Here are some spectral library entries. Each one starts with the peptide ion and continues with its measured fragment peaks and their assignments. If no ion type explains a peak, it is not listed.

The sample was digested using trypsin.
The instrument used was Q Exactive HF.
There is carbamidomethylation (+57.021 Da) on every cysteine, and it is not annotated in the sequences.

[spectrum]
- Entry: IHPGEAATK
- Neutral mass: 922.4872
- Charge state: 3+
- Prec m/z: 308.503
m/z       int       ion
102.055   0.19      imm. E
110.071   0.35      imm. H
115.087   0.12      internal AA-CO
127.086   0.04      internal PG-CO
129.102   0.57      y1-H2O
130.086   0.38      y1-NH3
143.081   0.03      internal AA
145.097   0.08      internal AT-CO
147.113   0.63      y1
155.081   0.11      internal PG
173.092   0.14      internal AT
187.108   0.03      y4-NH3^2
195.620   0.03      y4^2
201.087   0.04      internal EA
223.155   0.14      a2
230.149   0.12      y2-H2O
235.118   0.11      internal HP
248.160   0.55      y2
251.136   0.04      y5-H2O^2
251.150   1.00      b2
267.637   0.08      b5^2
284.124   0.27      internal PGE
301.186   0.14      y3-H2O
319.197   0.54      y3
328.174   0.04      y7-H2O^2
337.177   0.03      y7^2
348.203   0.03      b3
355.160   0.13      internal PGEA
390.234   0.27      y4
396.701   0.04      y8-H2O^2
405.224   0.29      b4
421.181   0.08      internal HPGE
501.264   0.03      y5-H2O
506.272   0.03      a5
534.267   0.20      b5
558.289   0.03      y6-H2O
576.298   0.05      y6
605.302   0.04      b6
655.337   0.04      y7-H2O
How sure: 0.99

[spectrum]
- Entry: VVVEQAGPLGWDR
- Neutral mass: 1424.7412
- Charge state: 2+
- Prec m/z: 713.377
m/z       int       ion
129.066   0.12      internal AG
171.149   0.51      a2
175.119   0.72      y1
199.144   1.00      b2
201.124   0.16      internal VE-CO
229.118   0.13      internal VE
290.146   0.10      y2
298.213   0.13      b3
339.167   0.35      internal VEQ-H2O
357.177   0.13      internal VEQ
533.246   0.17      y4
743.384   0.33      y6
800.405   0.97      y7
871.444   0.65      y8
982.474   0.12      y9-NH3
999.496   0.39      y9
1128.533  0.36      y10
1227.609  0.16      y11
How sure: 0.99

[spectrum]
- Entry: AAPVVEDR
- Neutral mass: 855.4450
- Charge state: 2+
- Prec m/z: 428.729
m/z       int       ion
102.055   0.23      imm. E
115.087   0.25      a2
143.081   0.06      b2
158.092   0.09      y1-NH3
175.119   0.74      y1
290.146   0.33      y2
357.693   0.62      y6^2
419.190   0.15      y3
518.257   1.00      y4
617.325   0.44      y5
714.379   0.36      y6
How sure: 0.99

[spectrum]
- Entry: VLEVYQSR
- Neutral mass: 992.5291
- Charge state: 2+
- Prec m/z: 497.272
m/z       int       ion
101.071   0.05      imm. Q
102.055   0.08      imm. E
136.076   0.72      imm. Y
158.092   0.19      y1-NH3
175.119   0.59      y1
185.165   1.00      a2
201.123   0.42      internal EV-CO
213.159   0.37      b2
215.139   0.21      internal LE-CO
229.117   0.04      internal EV
243.134   0.07      internal LE
262.151   0.05      y2
292.128   0.05      internal YQ
342.203   0.07      b3
390.210   0.07      y3
553.273   0.36      y4
652.339   0.39      y5
781.382   0.99      y6
894.464   0.16      y7
How sure: 0.99